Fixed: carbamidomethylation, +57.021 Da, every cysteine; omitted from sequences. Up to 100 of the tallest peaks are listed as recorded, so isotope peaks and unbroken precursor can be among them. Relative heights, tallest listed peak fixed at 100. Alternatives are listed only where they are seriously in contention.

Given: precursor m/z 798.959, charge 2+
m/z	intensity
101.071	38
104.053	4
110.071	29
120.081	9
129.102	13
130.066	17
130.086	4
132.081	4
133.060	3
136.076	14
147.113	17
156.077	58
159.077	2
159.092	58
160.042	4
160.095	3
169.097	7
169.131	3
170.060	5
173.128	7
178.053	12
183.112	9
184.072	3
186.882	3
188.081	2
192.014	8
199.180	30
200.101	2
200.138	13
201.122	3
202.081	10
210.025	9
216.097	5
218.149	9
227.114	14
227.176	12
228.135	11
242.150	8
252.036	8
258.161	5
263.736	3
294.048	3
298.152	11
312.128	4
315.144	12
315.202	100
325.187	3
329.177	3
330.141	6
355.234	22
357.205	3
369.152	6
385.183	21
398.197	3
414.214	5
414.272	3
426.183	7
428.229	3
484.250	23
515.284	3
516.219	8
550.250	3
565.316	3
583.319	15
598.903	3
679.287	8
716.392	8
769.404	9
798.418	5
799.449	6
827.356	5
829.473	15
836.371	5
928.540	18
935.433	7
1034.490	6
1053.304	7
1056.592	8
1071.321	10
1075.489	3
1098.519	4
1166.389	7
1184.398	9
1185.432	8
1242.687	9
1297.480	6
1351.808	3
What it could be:
1) ILQWQVLSNTVPAK | 0.99
Mods: none | Elemental formula: C74H121N19O20 | Calculated mass: 1595.9035 Da | Backbone bonds with an ion: 10 of 13 | Protein match: Kappa-casein (CSN3, P02668) | Location: 94-107 | Taxon: Bos taurus | Observed mass: 1595.903 Da | Specificity: one end was not made by the enzyme
Interpreted peaks: 101.071 [immonium Q]; 129.102 [y1-H2O]; 130.086 [y1-NH3]; 147.113 [y1]; 159.092 [immonium W]; 160.095 [immonium W iso1]; 199.180 [a2]; 200.138 [y2-H2O]; 201.122 [y2-NH3]; 218.149 [y2]; 227.176 [b2]; 315.202 [y3]; 355.234 [b3]; 414.214 [internal-WQV]; 414.272 [y4]; 428.229 [internal-LQW]; 716.392 [y7]; 829.473 [y8]; 928.540 [y9]; 1056.592 [y10]; 1242.687 [y11]

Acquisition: Source species: Homo sapiens. The study asks which proteins interact with the inner dynein arm light intermediate chain DNALI1 in human sperm, to explain its role in sperm motility and asthenospermia. DNALI1 was immunoprecipitated from sperm of fertile men and compared with IgG control pull-downs, in triplicate. Sperm lysed in RIPA buffer, immunoprecipitated with anti-DNALI1 or IgG on protein A/G beads, separated by SDS-PAGE, silver stained, in-gel trypsin digested; nanoLC C18 95-min gradient, Orbitrap HCD DDA. Protease: trypsin. Spectrometer: Orbitrap Fusion. Multiply charged fragments may be listed at their singly charged m/z, since the data were charge-deconvoluted.